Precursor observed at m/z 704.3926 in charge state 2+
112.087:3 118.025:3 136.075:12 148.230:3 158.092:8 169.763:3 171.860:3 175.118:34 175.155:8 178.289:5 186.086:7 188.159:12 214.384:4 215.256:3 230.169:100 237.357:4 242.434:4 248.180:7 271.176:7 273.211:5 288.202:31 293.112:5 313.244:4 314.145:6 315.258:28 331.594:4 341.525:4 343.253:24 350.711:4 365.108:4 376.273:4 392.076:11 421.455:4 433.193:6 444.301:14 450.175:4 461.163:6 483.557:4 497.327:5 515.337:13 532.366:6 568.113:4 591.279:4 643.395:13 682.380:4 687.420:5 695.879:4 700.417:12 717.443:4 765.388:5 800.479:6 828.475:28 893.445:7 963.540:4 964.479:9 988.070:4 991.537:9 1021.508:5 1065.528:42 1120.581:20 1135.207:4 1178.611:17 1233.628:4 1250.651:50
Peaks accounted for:
* 230.169 = intact tag
* 1065.528 = y9
* 175.118 = y1
* 288.202 = y2
* 828.475 = b6
* 315.258 = a1
* 343.253 = b1
* 1120.581 = b8
* 444.301 = b2
* 643.395 = b4
* 515.337 = b3
* 700.417 = b5
* 136.075 = Imm-Y
* 964.479 = y8
* 991.537 = b7
* 158.092 = y1-NH3
* 893.445 = y7
* 271.176 = y2-NH3
* 186.086 = internal QG
* 314.145 = internal QGQ
* 800.479 = a6
* 293.112 = internal YE
* 765.388 = y6
* 497.327 = b3-H2O
* 695.879 = precursor-NH3^2
* 963.540 = a7
* 112.087 = Imm-R-NH3
Shortlist:
- (+229.16)-ITAQGQYELR, confident
PTMs: a TMT 6/10/11-plex tag on the N-terminus
Formula: C59[13C]4H103N16[15N]O19
Error: -1.0 ppm
Intensity explained: 66%
Bond coverage: 9 of 9
Source protein: Tenascin (Tnc, Q80YX1)
Protein positions: 1973-1982
Species: Mus musculus
Observed mass: 1406.771 Da
Residues whose order the peaks leave open: none

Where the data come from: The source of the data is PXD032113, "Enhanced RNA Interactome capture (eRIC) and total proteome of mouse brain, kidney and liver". Species sampled: Mus musculus. Ex vivo enhanced RNA interactome capture (eRIC) was used to define the RNA-bound proteomes of mouse brain, kidney and liver, comparing UV-crosslinked organ cryosections with non-crosslinked controls and with the total proteome input. Experimental condition: strain: C57BL/6J; genotype: wild type. The protease used was trypsin. Instrument: Orbitrap Fusion Lumos.